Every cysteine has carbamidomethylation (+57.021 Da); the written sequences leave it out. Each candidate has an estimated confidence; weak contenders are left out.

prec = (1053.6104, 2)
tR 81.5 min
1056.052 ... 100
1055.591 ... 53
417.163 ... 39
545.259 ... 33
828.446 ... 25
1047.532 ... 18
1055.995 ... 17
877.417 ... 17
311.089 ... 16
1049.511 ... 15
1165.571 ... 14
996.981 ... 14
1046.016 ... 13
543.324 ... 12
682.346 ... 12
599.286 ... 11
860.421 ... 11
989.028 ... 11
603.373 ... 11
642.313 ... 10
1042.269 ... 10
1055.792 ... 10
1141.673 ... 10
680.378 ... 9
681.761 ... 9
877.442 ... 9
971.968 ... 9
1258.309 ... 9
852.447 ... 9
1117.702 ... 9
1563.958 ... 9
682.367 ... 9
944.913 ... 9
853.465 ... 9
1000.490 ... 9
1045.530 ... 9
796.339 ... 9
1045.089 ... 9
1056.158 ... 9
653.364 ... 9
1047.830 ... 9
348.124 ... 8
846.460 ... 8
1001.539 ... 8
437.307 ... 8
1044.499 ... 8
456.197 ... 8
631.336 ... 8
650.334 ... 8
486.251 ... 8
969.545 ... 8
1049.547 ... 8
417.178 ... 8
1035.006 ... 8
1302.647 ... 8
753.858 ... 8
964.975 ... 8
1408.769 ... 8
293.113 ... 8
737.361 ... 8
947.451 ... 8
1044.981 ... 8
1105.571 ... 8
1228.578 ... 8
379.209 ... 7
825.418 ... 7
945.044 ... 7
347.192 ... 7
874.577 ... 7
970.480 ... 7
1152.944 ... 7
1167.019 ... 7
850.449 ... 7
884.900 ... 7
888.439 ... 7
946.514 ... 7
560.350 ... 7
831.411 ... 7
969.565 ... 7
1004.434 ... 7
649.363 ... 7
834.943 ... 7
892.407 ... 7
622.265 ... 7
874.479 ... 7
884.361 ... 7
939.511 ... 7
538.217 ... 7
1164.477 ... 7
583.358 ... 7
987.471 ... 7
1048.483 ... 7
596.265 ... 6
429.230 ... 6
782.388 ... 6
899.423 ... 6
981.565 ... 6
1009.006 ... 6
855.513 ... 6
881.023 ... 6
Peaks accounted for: 347.192 = y3 +EAK, 1141.673 = y10, 417.163 = b4, 545.259 = b5 +K, 642.313 = b6 +P, 852.447 = b8 +PI, 653.364 = b12^2, 945.044 = b17^2, 429.230 = y4-NH3, 1045.089 = precursor-NH3^2
Match: ASEEKPPILILNIEIVEAK
Reliability: 90%
Modified residues: none | Precursor error: +3.7 ppm | Backbone bonds with an ion: 8 of 18 | Measured neutral mass: 2105.206 Da | Order taken from the database: A1-E4, P7-I8, I10-N12, I13-V16, A18-K19

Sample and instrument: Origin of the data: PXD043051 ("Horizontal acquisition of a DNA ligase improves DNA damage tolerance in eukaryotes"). organism=Adineta vaga. Sample details: material: whole animal soluble protein extract. The peptides result from digestion with trypsin. Tandem mass spectra were obtained on timsTOF Pro.